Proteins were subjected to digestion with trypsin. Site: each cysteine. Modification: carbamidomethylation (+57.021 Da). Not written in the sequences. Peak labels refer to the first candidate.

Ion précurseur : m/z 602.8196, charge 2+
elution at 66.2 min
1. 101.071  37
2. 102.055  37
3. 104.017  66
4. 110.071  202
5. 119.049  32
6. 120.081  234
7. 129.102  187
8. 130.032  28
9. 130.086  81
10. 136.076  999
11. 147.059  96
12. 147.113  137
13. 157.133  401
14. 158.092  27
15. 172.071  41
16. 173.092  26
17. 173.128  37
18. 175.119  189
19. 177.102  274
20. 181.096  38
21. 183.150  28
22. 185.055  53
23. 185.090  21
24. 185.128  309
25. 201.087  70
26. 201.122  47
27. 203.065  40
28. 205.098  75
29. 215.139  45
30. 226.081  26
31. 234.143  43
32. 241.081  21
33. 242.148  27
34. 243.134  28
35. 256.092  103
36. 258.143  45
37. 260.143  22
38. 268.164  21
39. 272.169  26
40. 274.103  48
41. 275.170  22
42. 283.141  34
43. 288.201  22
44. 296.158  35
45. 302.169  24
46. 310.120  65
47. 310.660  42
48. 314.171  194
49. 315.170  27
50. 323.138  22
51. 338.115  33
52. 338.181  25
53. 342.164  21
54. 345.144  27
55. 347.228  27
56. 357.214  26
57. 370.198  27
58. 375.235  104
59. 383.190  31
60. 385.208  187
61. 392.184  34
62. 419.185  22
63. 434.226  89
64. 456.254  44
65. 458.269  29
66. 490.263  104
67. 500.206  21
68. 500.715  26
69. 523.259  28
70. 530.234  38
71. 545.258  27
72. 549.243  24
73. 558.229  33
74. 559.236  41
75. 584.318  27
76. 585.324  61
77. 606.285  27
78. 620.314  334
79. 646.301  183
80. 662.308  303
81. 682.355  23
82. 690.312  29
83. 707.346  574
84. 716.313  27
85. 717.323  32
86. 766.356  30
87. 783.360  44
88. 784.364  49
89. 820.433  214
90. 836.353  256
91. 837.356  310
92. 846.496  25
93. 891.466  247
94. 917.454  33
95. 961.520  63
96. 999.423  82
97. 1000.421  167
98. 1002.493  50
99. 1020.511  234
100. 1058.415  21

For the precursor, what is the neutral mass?
The m/z less the proton mass (1.00728), all multiplied by 2, is 1203.625 Da.

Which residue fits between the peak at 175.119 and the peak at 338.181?
The peaks are 163.062 apart, matching tyrosine (Y) with residue mass 163.063.

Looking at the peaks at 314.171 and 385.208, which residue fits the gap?
The spacing comes out at 71.037. That corresponds to alanine (A), residue mass 71.037.

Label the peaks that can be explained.
136.076 (immonium Y); 707.346 (y6); 157.133 (a2); 620.314 (y5); 185.128 (b2); 891.466 (y8); 1020.511 (y9); 820.433 (y7); 314.171 (b3); 175.119 (y1); 385.208 (b4); 201.087 (internal EA); 585.324 (b6); 1002.493 (y9-H2O); 201.122 (internal IS); 215.139 (internal IE-CO); 310.660 (y5^2); 102.055 (immonium E); 173.128 (internal IS-CO); 101.071 (immonium Q); 296.158 (b3-H2O); 283.141 (internal PGQ); 523.259 (y4); 243.134 (internal IE); 158.092 (y1-NH3); 173.092 (internal EA-CO); 357.214 (a4); 338.181 (y2); 185.090 (internal SP)

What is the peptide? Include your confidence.
AIEAISPGQYR 99%